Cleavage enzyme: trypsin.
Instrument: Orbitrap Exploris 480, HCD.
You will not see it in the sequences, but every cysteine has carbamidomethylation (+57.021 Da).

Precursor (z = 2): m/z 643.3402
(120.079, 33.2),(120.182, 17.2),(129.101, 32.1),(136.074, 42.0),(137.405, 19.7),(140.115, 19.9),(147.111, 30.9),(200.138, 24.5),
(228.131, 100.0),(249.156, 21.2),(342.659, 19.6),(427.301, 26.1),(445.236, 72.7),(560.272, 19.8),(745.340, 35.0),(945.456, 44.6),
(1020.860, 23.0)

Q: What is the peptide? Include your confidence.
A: INISIGQDPNSK
Certainty: 99%

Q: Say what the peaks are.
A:
mz,ion
129.101,y1-H2O
147.111,y1
200.138,a2
228.131,b2
445.236,y4
745.340,y7
945.456,y9